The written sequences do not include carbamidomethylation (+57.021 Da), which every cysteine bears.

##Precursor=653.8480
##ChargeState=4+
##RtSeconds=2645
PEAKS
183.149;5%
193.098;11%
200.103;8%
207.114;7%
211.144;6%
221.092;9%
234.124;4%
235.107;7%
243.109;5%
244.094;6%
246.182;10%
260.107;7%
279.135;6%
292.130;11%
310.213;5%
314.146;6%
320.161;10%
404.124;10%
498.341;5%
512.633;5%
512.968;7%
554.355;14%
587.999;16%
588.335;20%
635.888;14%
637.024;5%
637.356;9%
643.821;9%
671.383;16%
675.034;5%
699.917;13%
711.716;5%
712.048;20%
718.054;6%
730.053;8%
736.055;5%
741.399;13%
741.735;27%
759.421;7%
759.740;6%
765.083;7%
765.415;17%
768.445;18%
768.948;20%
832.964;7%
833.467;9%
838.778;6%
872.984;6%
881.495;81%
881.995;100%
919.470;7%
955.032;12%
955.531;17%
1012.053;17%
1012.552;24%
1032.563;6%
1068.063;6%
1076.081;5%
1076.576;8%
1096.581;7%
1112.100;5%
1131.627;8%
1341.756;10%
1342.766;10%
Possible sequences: {"VGYAAQNFPEHQYPSIVGRPILR": "near certain, 99%"}
PTMs: none
Calculated mass: 2611.3659 Da
Error: -1.2 ppm
Cleavages seen: 12 of 22
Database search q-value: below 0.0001
Protein: Chromosome 2, complete genome (FG04485.1, I1RKR9)
Residues: 18-40
Species: Gibberella zeae
Peaks accounted for: {"internal-GYA": 292.130, "internal-AQN": 314.146, "b3": 320.161, "y4": 498.341, "y13³⁺": 512.633, "y13³⁺ M+1": 512.968, "y10²⁺": 554.355, "y15³⁺": 587.999, "y15³⁺ M+1": 588.335, "y11²⁺": 635.888, "y16³⁺": 637.024, "y16³⁺ M+1": 637.356, "y17³⁺": 675.034, "y12²⁺": 699.917, "y19³⁺": 741.399, "y19³⁺ M+1": 741.735, "y20³⁺": 765.083, "y20³⁺ M+1": 765.415, "y13²⁺": 768.445, "y13²⁺ M+1": 768.948, "y14²⁺": 832.964, "y14²⁺ M+1": 833.467, "y15-NH3²⁺": 872.984, "y15²⁺": 881.495, "y15²⁺ M+1": 881.995, "y16²⁺": 955.032, "y16²⁺ M+1": 955.531, "y17²⁺": 1012.053, "y17²⁺ M+1": 1012.552, "y18²⁺": 1076.081, "y18²⁺ M+1": 1076.576}

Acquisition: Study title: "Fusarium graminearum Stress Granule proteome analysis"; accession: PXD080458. Sampled organism(s): Fusarium graminearum. Conditions of this sample: extract: stress granule-enriched fraction. Proteins were digested with trypsin. The instrument used was Q Exactive.